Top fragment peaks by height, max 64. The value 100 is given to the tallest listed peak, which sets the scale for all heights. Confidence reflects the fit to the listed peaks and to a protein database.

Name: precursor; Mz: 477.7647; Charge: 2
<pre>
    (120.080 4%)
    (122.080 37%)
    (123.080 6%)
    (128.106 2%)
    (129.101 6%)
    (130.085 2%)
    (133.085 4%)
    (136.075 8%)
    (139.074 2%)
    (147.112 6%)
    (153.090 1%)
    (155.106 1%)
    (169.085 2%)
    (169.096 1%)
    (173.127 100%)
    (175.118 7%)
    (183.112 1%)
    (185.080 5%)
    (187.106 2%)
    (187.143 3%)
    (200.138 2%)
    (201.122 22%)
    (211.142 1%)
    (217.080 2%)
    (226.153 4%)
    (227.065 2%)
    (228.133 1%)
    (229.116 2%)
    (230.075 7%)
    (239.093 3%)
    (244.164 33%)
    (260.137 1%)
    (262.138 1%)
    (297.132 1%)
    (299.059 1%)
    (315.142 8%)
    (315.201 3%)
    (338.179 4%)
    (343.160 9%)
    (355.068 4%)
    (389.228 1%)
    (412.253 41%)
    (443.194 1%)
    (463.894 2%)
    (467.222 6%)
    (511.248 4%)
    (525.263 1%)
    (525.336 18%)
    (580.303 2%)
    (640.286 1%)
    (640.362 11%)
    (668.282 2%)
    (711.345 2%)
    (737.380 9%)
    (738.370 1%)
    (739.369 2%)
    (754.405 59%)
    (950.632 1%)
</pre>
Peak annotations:
y_1 +K: 147.112
y_2 +P: 244.164
y_3 +A: 315.201
y_4 +P: 412.253
y_5 +L: 525.336
y_6 +D: 640.362
y_7 +N: 754.405
b_2 +SL: 201.122
y_1-H2O: 129.101
y_1-NH3: 130.085
y_2-H2O: 226.153
y_7-NH3: 737.380
b_2-H2O: 183.112
b_5-H2O: 525.263
a_2: 173.127
internal PA: 169.096
internal LN-CO: 200.138
internal LP: 211.142
internal LN: 228.133
internal DL: 229.116
internal ND: 230.075
internal LND: 343.160
Interpretation: SLNDLPAPK [secure]
Calculated mass: 953.5182 Da
Precursor error: -3.5 ppm
Matched intensity: 71%
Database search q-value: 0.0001

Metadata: Organism of origin: Arabidopsis thaliana. Co-immunoprecipitation with anti-YFP beads coupled to shotgun proteomics was used to identify proteins bound to the plastid protein MKIP1 in Arabidopsis lines expressing MKIP1-YFP, with untransformed wild-type (Col-0) plants as controls. Three independent experiments with multiple replicate plants were analysed separately. Sample conditions: strain: Col-0; extract: anti-YFP co-immunoprecipitate. The enzyme used for digestion was trypsin. Instrument of acquisition: Q Exactive. The software merged each recognised isotope cluster into one peak at charge 1.